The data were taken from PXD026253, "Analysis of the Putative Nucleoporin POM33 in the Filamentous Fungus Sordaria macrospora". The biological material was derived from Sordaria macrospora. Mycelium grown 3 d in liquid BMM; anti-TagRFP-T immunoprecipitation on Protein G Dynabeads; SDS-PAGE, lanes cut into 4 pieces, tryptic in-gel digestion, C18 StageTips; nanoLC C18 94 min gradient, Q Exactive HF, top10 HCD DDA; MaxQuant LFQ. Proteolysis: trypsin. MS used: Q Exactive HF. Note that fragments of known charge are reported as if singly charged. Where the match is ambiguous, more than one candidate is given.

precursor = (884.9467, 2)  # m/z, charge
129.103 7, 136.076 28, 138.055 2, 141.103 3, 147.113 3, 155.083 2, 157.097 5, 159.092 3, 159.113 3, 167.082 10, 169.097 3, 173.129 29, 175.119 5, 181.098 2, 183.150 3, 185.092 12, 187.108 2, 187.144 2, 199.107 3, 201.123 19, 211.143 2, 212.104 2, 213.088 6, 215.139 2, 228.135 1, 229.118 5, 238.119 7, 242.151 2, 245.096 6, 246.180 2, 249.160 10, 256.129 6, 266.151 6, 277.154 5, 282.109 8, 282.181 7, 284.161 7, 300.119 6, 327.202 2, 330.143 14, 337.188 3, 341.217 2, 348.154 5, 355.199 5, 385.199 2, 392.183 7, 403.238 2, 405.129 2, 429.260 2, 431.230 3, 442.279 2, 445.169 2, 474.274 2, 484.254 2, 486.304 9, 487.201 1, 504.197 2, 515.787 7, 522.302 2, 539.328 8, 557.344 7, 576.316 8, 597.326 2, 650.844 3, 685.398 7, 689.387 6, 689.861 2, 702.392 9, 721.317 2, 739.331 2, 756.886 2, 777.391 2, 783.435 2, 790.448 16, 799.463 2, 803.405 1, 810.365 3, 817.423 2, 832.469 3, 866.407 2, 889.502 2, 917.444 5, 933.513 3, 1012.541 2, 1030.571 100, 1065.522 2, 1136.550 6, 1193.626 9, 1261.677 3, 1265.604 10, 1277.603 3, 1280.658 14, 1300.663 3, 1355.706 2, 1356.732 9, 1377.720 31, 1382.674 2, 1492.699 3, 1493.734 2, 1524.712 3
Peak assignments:
175.119 y1+ +R
486.304 y4+ +PLT
557.344 y5+ +A
685.398 y6+ +Q
832.469 y7+ +F
933.513 y8+ +T
1030.571 y9+ +P
515.787 y9++
1193.626 y10+ +Y
597.326 y10++
1280.658 y11+ +S
1377.720 y12+ +P
803.405 y14++ +LD
277.154 b2+ +YL
392.183 b3+ +D
739.331 b6+ +PSY
1493.734 b13+
539.328 y5-H2O+
721.317 b6-H2O+
1265.604 b11-H2O+
249.160 a2+
141.103 int(AP-CO)
157.097 int(PS-CO)
167.082 int(PS-H2O)
169.097 int(AP)
181.098 int(PT-H2O)
183.150 int(PL-CO)
185.092 int(PS)
187.144 int(LT-CO)
199.107 int(PT)
201.123 int(LD-CO)
211.143 int(PL)
213.088 int(DP)
215.139 int(LT)
229.118 int(LD)
282.109 int(DPS-H2O)
282.181 int(APL)
300.119 int(DPS)
330.143 int(PSY-H2O)
348.154 int(PSY)
136.076 imm. Y
Putative peptide: YLDPSYPTFQAPLTR (0.99)
Modified residues: none
Formula: C83H121N19O24
Calculated monoisotopic mass: 1767.8832 Da
Precursor mass error: -2.5 ppm
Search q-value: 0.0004
Protein's organism: Sordaria macrospora
Measured neutral mass: 1767.879 Da
Stretches of unproven order: P12-L13